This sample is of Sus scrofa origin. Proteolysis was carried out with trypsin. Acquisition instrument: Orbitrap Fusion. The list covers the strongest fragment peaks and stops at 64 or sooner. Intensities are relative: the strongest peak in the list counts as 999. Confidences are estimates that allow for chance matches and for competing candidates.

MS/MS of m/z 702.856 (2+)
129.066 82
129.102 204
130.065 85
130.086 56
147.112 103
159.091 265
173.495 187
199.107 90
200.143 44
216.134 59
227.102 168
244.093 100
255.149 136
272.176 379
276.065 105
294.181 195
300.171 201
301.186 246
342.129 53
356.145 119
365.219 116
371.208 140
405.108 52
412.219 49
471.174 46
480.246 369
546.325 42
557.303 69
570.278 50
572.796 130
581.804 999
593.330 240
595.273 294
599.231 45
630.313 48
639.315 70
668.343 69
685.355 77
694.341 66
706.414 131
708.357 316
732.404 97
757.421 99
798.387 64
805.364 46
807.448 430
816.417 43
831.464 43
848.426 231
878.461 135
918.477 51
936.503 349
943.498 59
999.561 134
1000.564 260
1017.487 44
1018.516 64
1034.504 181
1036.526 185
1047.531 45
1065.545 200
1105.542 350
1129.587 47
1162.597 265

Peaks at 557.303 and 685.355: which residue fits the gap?
Observed difference: 128.052. Matching residue: glutamine (Q). Residue mass: 128.059.

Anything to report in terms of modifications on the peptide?
No, none to report.

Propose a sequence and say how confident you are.
WLAWYQQQPGK, firm

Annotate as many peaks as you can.
y1 = 147.11, y3 = 301.19, y5 = 557.30, y6 = 685.36, y7 = 848.43, y8 = 1034.50, y9 = 1105.54, b2 = 300.17, b3 = 371.21, y1-H2O = 129.10, y1-NH3 = 130.09, y4-NH3 = 412.22, a2 = 272.18, precursor-NH3 2+ = 694.34, imm W = 159.09

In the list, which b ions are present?
b2 and b3.

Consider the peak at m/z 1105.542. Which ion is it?
mz=1105.542; ion=y9; description=the last 9 residues (AWYQQQPGK), charge 1+

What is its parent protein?
Ig-like domain-containing protein (A0A4X1W648), residues 54 to 64; the same sequence is also encoded elsewhere (other genes: 6).

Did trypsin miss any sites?
No missed sites.